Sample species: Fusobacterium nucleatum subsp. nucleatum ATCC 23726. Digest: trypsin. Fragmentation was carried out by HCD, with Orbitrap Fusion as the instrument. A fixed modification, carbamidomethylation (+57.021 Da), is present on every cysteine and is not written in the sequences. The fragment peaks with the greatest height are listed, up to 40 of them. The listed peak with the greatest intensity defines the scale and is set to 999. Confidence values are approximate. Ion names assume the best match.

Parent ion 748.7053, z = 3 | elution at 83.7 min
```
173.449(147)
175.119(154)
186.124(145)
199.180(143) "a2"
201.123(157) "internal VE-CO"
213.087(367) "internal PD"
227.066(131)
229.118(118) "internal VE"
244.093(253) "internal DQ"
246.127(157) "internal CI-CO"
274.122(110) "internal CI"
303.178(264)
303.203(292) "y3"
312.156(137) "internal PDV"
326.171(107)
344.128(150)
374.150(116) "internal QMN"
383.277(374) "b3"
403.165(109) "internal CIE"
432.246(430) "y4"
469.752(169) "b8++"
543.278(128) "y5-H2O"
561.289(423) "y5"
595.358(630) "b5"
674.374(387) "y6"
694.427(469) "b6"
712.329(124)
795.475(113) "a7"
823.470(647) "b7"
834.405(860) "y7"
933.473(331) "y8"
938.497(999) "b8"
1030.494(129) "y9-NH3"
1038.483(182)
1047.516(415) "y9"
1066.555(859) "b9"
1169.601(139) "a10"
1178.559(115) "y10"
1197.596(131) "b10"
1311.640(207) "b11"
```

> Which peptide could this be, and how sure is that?
LLRPDVEDQMNVCIEEGVK
How sure: 99%
Could also be: none found

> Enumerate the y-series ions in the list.
y3, y4, y5, y6, y7, y8, y9 and y10.